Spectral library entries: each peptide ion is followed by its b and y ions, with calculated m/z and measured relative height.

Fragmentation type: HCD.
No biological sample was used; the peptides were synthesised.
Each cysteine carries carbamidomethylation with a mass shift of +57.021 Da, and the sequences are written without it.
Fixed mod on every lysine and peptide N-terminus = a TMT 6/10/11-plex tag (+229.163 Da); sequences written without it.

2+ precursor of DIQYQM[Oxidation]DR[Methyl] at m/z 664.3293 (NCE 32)
<peaks>
189.135, int 10000 <y1>
304.162, int 700 <y2>
345.197, int 4299 <b1>
451.197, int 200 <y3>
458.281, int 2200 <b2>
579.255, int 300 <y4>
586.340, int 4099 <b3>
742.319, int 600 <y5>
749.403, int 2300 <b4>
870.377, int 600 <y6>
877.462, int 2400 <b5>
983.461, int 1100 <y7>
1024.497, int 300 <b6>
1139.524, int 1700 <b7>
</peaks>

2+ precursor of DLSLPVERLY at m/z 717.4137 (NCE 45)
<peaks>
182.081, int 700 <y1>
295.165, int 800 <y2>
345.197, int 9102 <b1>
451.266, int 3000 <y3>
458.281, int 3301 <b2>
545.313, int 10000 <b3>
570.335, int 1100 <b8^2>
580.309, int 500 <y4>
626.877, int 100 <b9^2>
658.397, int 9399 <b4>
679.377, int 200 <y5>
755.450, int 900 <b5>
776.430, int 2200 <y6>
854.518, int 900 <b6>
889.514, int 500 <y7>
976.546, int 900 <y8>
983.561, int 600 <b7>
1089.630, int 2800 <y9>
</peaks>

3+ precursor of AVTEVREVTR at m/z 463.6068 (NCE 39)
<peaks>
175.119, int 2400 <y1>
276.167, int 500 <y2>
301.207, int 1200 <b1>
330.693, int 300 <y5^2>
375.235, int 1000 <y3>
380.227, int 10000 <y6^2>
400.276, int 1801 <b2>
443.271, int 700 <b6^2>
495.272, int 300 <y8^2>
501.323, int 1700 <b3>
504.278, int 1801 <y4>
507.793, int 1000 <b7^2>
544.807, int 500 <y9^2>
557.327, int 700 <b8^2>
607.851, int 800 <b9^2>
630.366, int 3501 <b4>
729.434, int 200 <b5>
</peaks>

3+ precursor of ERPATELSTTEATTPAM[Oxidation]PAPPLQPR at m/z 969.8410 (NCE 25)
<peaks>
175.119, int 400 <y1>
272.172, int 1400 <y2>
354.214, int 1000 <y6^2>
438.259, int 700 <y8^2>
511.776, int 800 <y9^2>
595.821, int 6499 <y11^2>
646.345, int 1600 <y12^2>
658.356, int 500 <b10^2>
707.420, int 3701 <y6>
722.878, int 1801 <b11^2>
758.396, int 3501 <b12^2>
808.920, int 3201 <b13^2>
859.444, int 10000 <b14^2>
875.510, int 6499 <y8>
943.489, int 2700 <b16^2>
1017.007, int 6401 <b17^2>
1022.545, int 500 <y9>
1093.582, int 400 <y10>
1101.052, int 4700 <b19^2>
1190.635, int 8501 <y11>
1254.646, int 400 <b22^2>
1291.683, int 1000 <y12>
1318.676, int 1300 <b23^2>
1444.748, int 400 <b11>
1515.785, int 600 <b12>
1616.833, int 500 <b13>
1717.881, int 1400 <b14>
</peaks>

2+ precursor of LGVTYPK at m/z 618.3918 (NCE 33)
<peaks>
343.254, int 4099 <b1>
376.276, int 1100 <y1>
400.276, int 2400 <b2>
473.328, int 10000 <y2>
499.344, int 3799 <b3>
600.392, int 3201 <b4>
636.392, int 2500 <y3>
737.440, int 3101 <y4>
763.455, int 2900 <b5>
836.508, int 600 <y5>
860.508, int 100 <b6>
893.529, int 2600 <y6>
</peaks>

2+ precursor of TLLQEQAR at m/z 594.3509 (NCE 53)
<peaks>
175.119, int 9600 <y1>
246.156, int 1899 <y2>
331.218, int 10000 <b1>
374.215, int 1899 <y3>
444.302, int 10000 <b2>
503.257, int 400 <y4>
557.386, int 3601 <b3>
631.316, int 300 <y5>
685.445, int 1200 <b4>
744.400, int 200 <y6>
814.487, int 200 <b5>
857.484, int 100 <y7>
</peaks>

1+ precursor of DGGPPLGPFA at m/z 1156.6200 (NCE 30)
<peaks>
334.176, int 400 <y3>
345.197, int 5400 <b1>
391.198, int 500 <y4>
402.219, int 1000 <b2>
459.240, int 3601 <b3>
556.293, int 4199 <b4>
601.334, int 900 <y6>
653.346, int 1200 <b5>
698.387, int 9199 <y7>
755.409, int 900 <y8>
766.430, int 10000 <b6>
812.430, int 1300 <y9>
823.451, int 8999 <b7>
920.504, int 400 <b8>
1067.572, int 2700 <b9>
</peaks>

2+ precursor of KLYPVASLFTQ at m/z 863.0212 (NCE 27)
<peaks>
147.076, int 1600 <y1>
248.124, int 3799 <y2>
395.193, int 1500 <y3>
508.277, int 300 <y4>
530.352, int 1000 <b5^2>
565.871, int 1400 <b6^2>
587.428, int 400 <b1>
595.309, int 300 <y5>
609.387, int 3701 <b7^2>
665.929, int 8398 <b8^2>
700.512, int 500 <b2>
739.463, int 10000 <b9^2>
789.987, int 8301 <b10^2>
1025.530, int 100 <y9>
1059.697, int 500 <b5>
1130.734, int 700 <b6>
1217.766, int 400 <b7>
1330.850, int 900 <b8>
1477.918, int 800 <b9>
</peaks>

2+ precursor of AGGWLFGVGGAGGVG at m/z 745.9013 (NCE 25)
<peaks>
175.108, int 1500 <y2>
289.151, int 1100 <y4>
474.231, int 3000 <y7>
601.330, int 1801 <b4>
714.414, int 5200 <b5>
777.389, int 1100 <y10>
861.482, int 4500 <b6>
918.503, int 4700 <b7>
1017.572, int 10000 <b8>
1074.593, int 2200 <b9>
1131.615, int 1400 <b10>
1202.652, int 2200 <b11>
1259.673, int 1000 <b12>
1316.695, int 2600 <b13>
</peaks>

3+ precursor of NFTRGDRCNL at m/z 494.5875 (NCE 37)
<peaks>
132.102, int 2084 <y1>
344.213, int 8750 <b1>
374.719, int 2500 <b4^2>
403.230, int 833 <b5^2>
445.717, int 417 <y7^2>
460.743, int 10000 <b6^2>
491.282, int 7500 <b2>
496.241, int 417 <y8^2>
538.794, int 2917 <b7^2>
562.277, int 3333 <y4>
569.775, int 1250 <y9^2>
592.329, int 2500 <b3>
618.809, int 1250 <b8^2>
677.304, int 1250 <y5>
734.325, int 4583 <y6>
</peaks>

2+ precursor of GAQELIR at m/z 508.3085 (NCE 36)
<peaks>
175.119, int 7500 <y1>
287.192, int 600 <b1>
288.203, int 2000 <y2>
358.229, int 1000 <b2>
401.287, int 2100 <y3>
486.287, int 2300 <b3>
530.330, int 300 <y4>
615.330, int 10000 <b4>
658.388, int 400 <y5>
728.414, int 8398 <b5>
729.425, int 1801 <y6>
841.498, int 2100 <b6>
</peaks>

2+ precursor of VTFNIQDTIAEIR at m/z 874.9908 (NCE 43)
<peaks>
175.119, int 7598 <y1>
288.203, int 10000 <y2>
329.239, int 7100 <b1>
417.246, int 600 <y3>
430.286, int 4500 <b2>
488.283, int 1100 <y4>
577.355, int 2500 <b3>
601.367, int 900 <y5>
691.398, int 6401 <b4>
702.414, int 6099 <y6>
804.482, int 2000 <b5>
817.441, int 700 <y7>
932.540, int 700 <b6>
945.500, int 600 <y8>
1047.567, int 1300 <b7>
1058.584, int 500 <y9>
1148.615, int 600 <b8>
1172.627, int 500 <y10>
1261.699, int 100 <b9>
1319.695, int 500 <y11>
1332.736, int 100 <b10>
1420.743, int 600 <y12>
1574.863, int 100 <b12>
</peaks>

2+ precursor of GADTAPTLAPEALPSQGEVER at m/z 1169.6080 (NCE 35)
<peaks>
175.119, int 1801 <y1>
287.192, int 1000 <b1>
304.162, int 200 <y2>
358.229, int 1100 <b2>
403.230, int 1000 <y3>
473.256, int 10000 <b3>
532.273, int 200 <y4>
574.303, int 5801 <b4>
589.294, int 700 <y5>
645.341, int 7998 <b5>
717.353, int 400 <y6>
742.393, int 600 <b6>
804.385, int 400 <y7>
843.441, int 2500 <b7>
901.437, int 4600 <y8>
956.525, int 3501 <b8>
1014.521, int 1100 <y9>
1027.562, int 5098 <b9>
1085.559, int 2600 <y10>
1214.601, int 400 <y11>
1253.657, int 700 <b11>
1311.654, int 7598 <y12>
1324.695, int 900 <b12>
1382.691, int 3301 <y13>
1437.779, int 1000 <b13>
1495.775, int 1000 <y14>
1596.823, int 600 <y15>
1693.875, int 5801 <y16>
1764.913, int 1000 <y17>
1865.960, int 2100 <y18>
1980.987, int 300 <y19>
</peaks>

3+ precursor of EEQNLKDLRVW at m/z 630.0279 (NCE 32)
<peaks>
205.097, int 200 <y1>
304.166, int 200 <y2>
359.213, int 200 <b1>
460.267, int 100 <y3>
488.255, int 400 <b2>
573.351, int 5098 <y4>
579.863, int 100 <y7^2>
600.853, int 500 <b6^2>
616.314, int 200 <b3>
636.885, int 100 <y8^2>
658.367, int 10000 <b7^2>
688.378, int 100 <y5>
700.914, int 400 <y9^2>
714.909, int 400 <b8^2>
730.357, int 300 <b4>
765.435, int 400 <y10^2>
</peaks>